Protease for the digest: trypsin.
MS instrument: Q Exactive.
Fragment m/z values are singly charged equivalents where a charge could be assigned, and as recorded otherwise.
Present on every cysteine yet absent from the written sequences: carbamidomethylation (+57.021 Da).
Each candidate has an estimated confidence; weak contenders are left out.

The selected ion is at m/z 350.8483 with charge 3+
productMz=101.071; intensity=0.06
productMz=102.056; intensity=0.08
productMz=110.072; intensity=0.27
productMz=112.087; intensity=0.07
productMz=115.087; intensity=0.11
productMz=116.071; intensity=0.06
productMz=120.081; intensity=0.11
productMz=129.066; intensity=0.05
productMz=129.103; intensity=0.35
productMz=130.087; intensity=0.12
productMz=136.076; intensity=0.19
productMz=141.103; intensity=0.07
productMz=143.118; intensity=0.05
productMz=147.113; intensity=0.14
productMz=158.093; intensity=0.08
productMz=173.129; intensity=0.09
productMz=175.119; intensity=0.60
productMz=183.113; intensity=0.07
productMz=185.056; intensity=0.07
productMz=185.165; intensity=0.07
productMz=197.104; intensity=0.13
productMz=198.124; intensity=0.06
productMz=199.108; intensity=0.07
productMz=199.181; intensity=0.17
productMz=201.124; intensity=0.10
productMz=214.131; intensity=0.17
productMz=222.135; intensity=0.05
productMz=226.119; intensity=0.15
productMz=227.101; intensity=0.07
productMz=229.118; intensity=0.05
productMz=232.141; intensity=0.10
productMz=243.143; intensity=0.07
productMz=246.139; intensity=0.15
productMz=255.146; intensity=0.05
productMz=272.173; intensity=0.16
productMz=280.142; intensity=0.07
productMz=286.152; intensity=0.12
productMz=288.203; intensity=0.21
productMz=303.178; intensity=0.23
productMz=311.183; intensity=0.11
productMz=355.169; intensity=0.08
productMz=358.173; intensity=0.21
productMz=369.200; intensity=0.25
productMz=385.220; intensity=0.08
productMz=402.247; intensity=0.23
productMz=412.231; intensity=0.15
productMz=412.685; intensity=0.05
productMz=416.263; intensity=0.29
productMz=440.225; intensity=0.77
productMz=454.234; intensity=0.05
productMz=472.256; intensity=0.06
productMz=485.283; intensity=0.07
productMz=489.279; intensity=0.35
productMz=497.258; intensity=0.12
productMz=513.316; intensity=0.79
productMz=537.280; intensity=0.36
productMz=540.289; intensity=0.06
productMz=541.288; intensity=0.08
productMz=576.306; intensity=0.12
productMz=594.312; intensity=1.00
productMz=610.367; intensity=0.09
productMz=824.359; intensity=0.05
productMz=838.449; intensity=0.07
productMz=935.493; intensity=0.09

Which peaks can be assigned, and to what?
y1 +R at 175.119, y2 +G at 232.141, y3 +H at 369.200, y4 +Q at 497.258, y5 +P at 594.312, y6(2+) +D at 355.169, y7 +D at 824.359, y7(2+) at 412.685, y1-NH3 at 158.093, y2-H2O at 214.131, a2 at 199.181, immonium Q at 101.071, immonium H at 110.072, immonium R-NH3 at 112.087

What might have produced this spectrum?
- ILDDPQHGR: secure

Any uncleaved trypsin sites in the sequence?
It has none.

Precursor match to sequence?
The computed m/z is 350.8491; the error is therefore -2.2 ppm.

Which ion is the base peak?
m/z 594.312 corresponds to y5, i.e. the last 5 residues (PQHGR), charge 1+.